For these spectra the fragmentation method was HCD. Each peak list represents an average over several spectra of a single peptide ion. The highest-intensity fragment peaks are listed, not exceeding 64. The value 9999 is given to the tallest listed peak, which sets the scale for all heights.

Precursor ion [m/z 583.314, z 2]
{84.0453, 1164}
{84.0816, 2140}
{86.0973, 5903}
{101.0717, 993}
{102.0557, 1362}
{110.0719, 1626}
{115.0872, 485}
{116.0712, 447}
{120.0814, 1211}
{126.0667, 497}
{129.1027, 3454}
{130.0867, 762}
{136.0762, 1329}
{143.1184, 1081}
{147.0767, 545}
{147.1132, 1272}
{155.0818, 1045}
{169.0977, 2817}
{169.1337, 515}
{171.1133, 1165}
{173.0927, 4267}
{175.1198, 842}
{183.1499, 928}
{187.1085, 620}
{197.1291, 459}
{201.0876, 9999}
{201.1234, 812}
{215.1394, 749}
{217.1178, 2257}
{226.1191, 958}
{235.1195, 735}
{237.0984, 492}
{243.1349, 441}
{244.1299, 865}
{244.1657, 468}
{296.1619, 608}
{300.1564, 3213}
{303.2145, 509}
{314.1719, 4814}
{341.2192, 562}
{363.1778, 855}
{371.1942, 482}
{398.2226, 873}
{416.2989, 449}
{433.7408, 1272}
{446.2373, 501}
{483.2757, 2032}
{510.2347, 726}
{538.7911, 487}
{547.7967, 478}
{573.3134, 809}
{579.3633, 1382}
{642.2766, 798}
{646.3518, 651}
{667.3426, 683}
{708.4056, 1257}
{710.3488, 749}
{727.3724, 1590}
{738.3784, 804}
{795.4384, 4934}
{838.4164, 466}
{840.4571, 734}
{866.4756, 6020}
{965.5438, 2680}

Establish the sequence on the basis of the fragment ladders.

The precursor sits at m/z 583.314 with charge 2+, so the neutral mass is 1164.613 Da.

y ladder as read from the C-terminus, with water plus a proton (19.018) as the base:
y1 147.1132: +128.0954 = K
y2 303.2145: +156.1013 = R
y3 416.2989: +113.0844 = L/I
y4 579.3633: +163.0644 = Y
y5 708.4056: +129.0423 = E
y6 795.4384: +87.0328 = S
y7 866.4756: +71.0372 = A
y8 965.5438: +99.0682 = V
Difference between MH+ and the last y ion: 200.08 = perhaps A + E, or C + P (order unknown)

b series, N-terminal residue first, counted from a proton (1.007):
b2 201.0876: +200.0803 = perhaps A + E, or C + P (order unknown)
b3 300.1564: +99.0688 = V
b4 371.1942: +71.0378 = A

Putting the steps together: {200.0803}VASEYLRK. This is not a full sequence. Leu and Ile weigh the same, so both are written L.

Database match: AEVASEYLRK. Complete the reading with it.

AE weighs 200.080, for the gap of 200.0803.
Calculated mass 1164.614 Da; observed 1164.613 Da.

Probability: 99%
Peak annotations: y1 +K = 147.1132 | y2 +R = 303.2145 | y3 +L = 416.2989 | y4 +Y = 579.3633 | y5 +E = 708.4056 | y6 +S = 795.4384 | y6++ = 398.2226 | y7 +A = 866.4756 | y7++ = 433.7408 | y8 +V = 965.5438 | y8++ = 483.2757 | y9++ +E = 547.7967 | b2 +AE = 201.0876 | b3 +V = 300.1564 | b4 +A = 371.1942 | y1-H2O = 129.1027 | y1-NH3 = 130.0867 | y9-H2O++ = 538.7911 | a2 = 173.0927 | int(VA-CO) = 143.1184 | int(VA) = 171.1133 | immonium E-H2O = 84.0453 | immonium K-NH3 = 84.0816 | immonium L/I = 86.0973 | immonium E = 102.0557 | immonium Y = 136.0762